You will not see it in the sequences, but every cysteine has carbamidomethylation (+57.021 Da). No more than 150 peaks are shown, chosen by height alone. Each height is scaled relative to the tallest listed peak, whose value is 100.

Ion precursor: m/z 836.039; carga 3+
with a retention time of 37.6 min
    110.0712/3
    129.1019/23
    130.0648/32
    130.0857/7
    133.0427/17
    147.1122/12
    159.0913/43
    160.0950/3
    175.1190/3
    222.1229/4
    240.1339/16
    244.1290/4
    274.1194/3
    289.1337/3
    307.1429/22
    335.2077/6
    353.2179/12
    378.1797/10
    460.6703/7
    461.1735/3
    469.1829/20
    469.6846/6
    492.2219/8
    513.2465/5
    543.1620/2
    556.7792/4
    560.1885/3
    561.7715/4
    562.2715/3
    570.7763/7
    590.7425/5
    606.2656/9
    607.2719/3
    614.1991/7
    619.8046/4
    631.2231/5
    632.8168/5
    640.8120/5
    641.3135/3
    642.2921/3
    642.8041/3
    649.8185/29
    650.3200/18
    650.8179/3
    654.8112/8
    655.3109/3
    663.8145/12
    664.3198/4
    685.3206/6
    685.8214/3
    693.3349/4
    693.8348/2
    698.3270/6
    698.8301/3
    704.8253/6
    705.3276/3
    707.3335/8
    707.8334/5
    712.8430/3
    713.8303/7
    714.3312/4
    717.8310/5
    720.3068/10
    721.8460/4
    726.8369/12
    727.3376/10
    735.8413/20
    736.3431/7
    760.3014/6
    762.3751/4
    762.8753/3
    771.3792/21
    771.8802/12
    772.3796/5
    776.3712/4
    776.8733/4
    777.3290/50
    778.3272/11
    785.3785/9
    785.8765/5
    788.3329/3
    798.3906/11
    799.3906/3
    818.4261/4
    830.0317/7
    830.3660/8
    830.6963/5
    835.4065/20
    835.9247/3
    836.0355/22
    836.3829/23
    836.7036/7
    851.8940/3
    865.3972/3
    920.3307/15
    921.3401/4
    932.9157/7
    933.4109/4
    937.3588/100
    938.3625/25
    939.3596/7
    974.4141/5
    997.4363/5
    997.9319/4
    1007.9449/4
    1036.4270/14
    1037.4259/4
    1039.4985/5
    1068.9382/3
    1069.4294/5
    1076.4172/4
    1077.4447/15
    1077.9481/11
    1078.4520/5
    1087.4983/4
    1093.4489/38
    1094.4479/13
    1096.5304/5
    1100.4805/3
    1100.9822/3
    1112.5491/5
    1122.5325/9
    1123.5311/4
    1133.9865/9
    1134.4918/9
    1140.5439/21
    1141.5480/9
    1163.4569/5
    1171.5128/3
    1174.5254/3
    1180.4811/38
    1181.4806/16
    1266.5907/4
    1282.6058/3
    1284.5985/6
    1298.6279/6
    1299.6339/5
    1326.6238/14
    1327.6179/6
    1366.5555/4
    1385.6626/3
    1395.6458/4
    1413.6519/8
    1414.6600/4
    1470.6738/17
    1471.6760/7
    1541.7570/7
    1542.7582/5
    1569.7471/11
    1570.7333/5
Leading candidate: [-17.0265]-QKLCERPSGTWSGVCGNNNACK (high)
Monoisotopic mass: 2505.0947 Da
Backbone bonds with an ion: 18 of 21
Annotated peaks:
129.10	y(1)-H2O
130.09	y(1)-NH3
133.04	Imm-C(cam)
147.11	y(1)
159.09	Imm-W
160.10	Imm-W isotope
222.12	b(2)-H2O
240.13	b(2)
244.13	SGV internal
274.12	LC internal
289.13	y(2)-H2O
307.14	y(2)
335.21	b(3)-H2O
353.22	b(3)
378.18	y(3)
460.67	y(8)-NH3^2+
461.17	y(8)-NH3^2+ isotope
469.18	y(8)^2+
469.68	y(8)^2+ isotope
492.22	y(4)
513.25	b(4)
561.77	b(10)-H2O^2+
562.27	b(10)-H2O^2+ isotope
570.78	b(10)^2+
590.74	y(11)^2+
606.27	y(5)
607.27	y(5) isotope
642.29	b(5)
654.81	b(11)-H2O^2+
655.31	b(11)-H2O^2+ isotope
663.81	b(11)^2+
664.32	b(11)^2+ isotope
698.33	b(12)-H2O^2+
698.83	b(12)-H2O^2+ isotope
707.33	b(12)^2+
707.83	b(12)^2+ isotope
720.31	y(6)
726.84	b(13)-H2O^2+
727.34	b(13)-H2O^2+ isotope
735.84	b(13)^2+
736.34	b(13)^2+ isotope
760.30	y(7)-NH3
776.37	b(14)-H2O^2+
776.87	b(14)-H2O^2+ isotope
777.33	y(7)
778.33	y(7) isotope
785.38	b(14)^2+
785.88	b(14)^2+ isotope
798.39	b(6)
799.39	b(6) isotope
830.03	prec-H2O^3+
830.37	prec-H2O^3+ isotope
830.70	prec-H2O^3+ 2nd isotope
836.04	prec^3+
865.40	b(15)^2+
920.33	y(8)-NH3
921.34	y(8)-NH3 isotope
932.92	y(17)^2+
933.41	y(17)^2+ isotope
937.36	y(8)
938.36	y(8) isotope
939.36	y(8) 2nd isotope
997.44	y(18)^2+
997.93	y(18)^2+ isotope
1007.94	b(18)^2+
1036.43	y(9)
1037.43	y(9) isotope
1039.50	b(9)
1068.94	y(19)-NH3^2+
1076.42	y(10)-NH3
1077.44	y(19)^2+
1077.95	y(19)^2+ isotope
1078.45	y(19)^2+ 2nd isotope
1093.45	y(10)
1094.45	y(10) isotope
1100.48	b(20)^2+
1100.98	b(20)^2+ isotope
1112.55	a(10)
1122.53	b(10)-H2O
1123.53	b(10)-H2O isotope
1133.99	y(20)^2+
1134.49	y(20)^2+ isotope
1140.54	b(10)
1141.55	b(10) isotope
1163.46	y(11)-NH3
1180.48	y(11)
1181.48	y(11) isotope
1298.63	a(11)
1299.63	a(11) isotope
1326.62	b(11)
1327.62	b(11) isotope
1366.56	y(12)
1385.66	a(12)
1395.65	b(12)-H2O
1413.65	b(12)
1414.66	b(12) isotope
1470.67	b(13)
1471.68	b(13) isotope
1541.76	a(14)
1542.76	a(14) isotope
1569.75	b(14)

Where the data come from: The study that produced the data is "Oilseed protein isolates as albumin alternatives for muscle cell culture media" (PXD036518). The sample: organism: Brassica napus; material: rapeseed protein isolate; extract: alkaline extraction, acid precipitation, soluble at pH 7.2, ultrafiltration 3 kDa. For digestion, trypsin was used. Recorded with HCD fragmentation (instrument: Orbitrap Exploris 480).